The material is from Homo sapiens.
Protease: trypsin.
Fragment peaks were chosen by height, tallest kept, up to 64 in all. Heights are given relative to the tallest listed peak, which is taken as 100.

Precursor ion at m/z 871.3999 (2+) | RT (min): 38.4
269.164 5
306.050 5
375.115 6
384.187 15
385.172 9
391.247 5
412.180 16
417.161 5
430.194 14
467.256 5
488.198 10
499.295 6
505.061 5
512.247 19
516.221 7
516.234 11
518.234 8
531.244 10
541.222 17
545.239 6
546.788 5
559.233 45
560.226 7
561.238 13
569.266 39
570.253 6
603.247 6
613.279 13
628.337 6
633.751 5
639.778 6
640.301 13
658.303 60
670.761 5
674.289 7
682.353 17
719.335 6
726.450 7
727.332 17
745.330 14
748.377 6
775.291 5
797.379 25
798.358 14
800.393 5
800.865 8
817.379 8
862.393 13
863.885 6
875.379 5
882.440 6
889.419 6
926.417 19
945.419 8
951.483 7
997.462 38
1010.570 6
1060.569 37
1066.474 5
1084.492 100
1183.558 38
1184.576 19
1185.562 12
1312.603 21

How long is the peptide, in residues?
It contains 18 residues.

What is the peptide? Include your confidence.
  AATGEEVSAEDLGGADLH (very strong, 99%)

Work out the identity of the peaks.
269.16  y2
384.19  y3
512.25  y5
569.27  y6
682.35  y7
797.38  y8
926.42  y9
997.46  y10
1084.49  y11
1183.56  y12
1312.60  y13
430.19  b5
559.23  b6
658.30  b7
745.33  b8
945.42  b10
1066.47  y11-H2O
412.18  b5-H2O
541.22  b6-H2O
640.30  b7-H2O
727.33  b8-H2O
798.36  b9-H2O
531.24  a6
862.39  precursor-H2O 2+
417.16  int. TGEE

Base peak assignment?
m/z 1084.492 is due to y11, that is, the last 11 residues (SAEDLGGADLH), charge 1+.

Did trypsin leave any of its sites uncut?
Missed cleavages: none.